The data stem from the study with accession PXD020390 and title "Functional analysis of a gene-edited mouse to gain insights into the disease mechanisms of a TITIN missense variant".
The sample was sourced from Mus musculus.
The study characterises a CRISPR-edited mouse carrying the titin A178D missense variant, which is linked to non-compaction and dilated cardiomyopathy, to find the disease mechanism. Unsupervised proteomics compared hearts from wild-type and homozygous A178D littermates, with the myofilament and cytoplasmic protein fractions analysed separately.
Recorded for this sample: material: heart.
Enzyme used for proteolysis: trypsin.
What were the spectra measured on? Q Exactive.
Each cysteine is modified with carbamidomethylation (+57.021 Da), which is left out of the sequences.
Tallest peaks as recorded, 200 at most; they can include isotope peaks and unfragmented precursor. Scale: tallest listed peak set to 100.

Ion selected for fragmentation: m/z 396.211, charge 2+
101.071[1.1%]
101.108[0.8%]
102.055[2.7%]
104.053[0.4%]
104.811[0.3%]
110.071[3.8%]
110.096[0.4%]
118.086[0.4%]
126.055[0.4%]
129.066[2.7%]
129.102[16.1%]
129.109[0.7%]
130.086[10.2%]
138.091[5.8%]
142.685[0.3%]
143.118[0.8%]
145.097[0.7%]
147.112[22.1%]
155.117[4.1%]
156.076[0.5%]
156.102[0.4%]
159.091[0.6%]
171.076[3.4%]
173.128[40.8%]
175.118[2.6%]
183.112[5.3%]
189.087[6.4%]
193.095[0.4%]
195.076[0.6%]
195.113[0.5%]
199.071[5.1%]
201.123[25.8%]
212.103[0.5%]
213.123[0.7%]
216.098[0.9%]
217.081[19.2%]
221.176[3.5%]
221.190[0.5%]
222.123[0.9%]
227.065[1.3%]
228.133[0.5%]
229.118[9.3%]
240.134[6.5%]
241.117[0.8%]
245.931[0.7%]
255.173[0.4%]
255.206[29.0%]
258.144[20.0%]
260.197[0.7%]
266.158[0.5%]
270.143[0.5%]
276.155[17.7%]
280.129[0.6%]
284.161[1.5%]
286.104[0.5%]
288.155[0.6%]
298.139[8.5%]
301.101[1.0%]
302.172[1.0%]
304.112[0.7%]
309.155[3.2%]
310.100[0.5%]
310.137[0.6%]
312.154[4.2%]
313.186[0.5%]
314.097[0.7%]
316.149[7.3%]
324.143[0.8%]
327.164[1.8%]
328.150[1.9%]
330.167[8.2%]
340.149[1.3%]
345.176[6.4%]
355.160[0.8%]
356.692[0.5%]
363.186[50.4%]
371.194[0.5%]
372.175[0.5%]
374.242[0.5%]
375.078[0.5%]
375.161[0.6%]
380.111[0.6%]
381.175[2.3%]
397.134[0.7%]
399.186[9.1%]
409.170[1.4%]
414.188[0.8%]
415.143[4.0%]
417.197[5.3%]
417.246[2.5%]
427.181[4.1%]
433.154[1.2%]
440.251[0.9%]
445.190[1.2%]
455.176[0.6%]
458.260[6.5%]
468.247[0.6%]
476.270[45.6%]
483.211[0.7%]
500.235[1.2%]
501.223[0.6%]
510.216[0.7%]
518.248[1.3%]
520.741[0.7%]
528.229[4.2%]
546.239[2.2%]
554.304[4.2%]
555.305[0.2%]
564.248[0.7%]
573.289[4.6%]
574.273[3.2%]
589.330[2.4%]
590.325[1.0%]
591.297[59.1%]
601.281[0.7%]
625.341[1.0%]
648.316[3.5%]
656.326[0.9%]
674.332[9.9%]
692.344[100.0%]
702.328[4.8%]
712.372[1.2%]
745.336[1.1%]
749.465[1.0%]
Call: VTDLSEK
Match confidence: very high, 99%
PTMs: none
Chemical formula: C33H58N8O14
Monoisotopic mass: 790.4072 Da
Matched intensity: 76%
Protein's organism: Mus musculus
Observed mass: 790.407 Da
Order taken from the database: none
Assignments: 101.108 Imm-K, 102.055 Imm-E, 129.102 y1-H2O, 130.086 y1-NH3, 147.112 y1, 173.128 a2, 183.112 b2-H2O, 189.087 int(TD-CO), 199.071 int(TD-H2O), 201.123 b2, 217.081 int(TD), 229.118 int(DL), 258.144 y2-H2O, 276.155 y2, 288.155 a3, 298.139 b3-H2O, 312.154 int(TDL-H2O), 316.149 b3, 330.167 int(TDL), 345.176 y3-H2O, 363.186 y3, 417.197 int(TDLS), 445.190 int(DLSE), 458.260 y4-H2O, 476.270 y4, 573.289 y5-H2O, 574.273 y5-NH3, 591.297 y5, 674.332 y6-H2O, 692.344 y6
Another precursor seems to contribute: EQDTSAHLER/3 at m/z 395.85, with 175.118 y1, 417.246 y3, 554.304 y4, 625.341 y5, 712.372 y6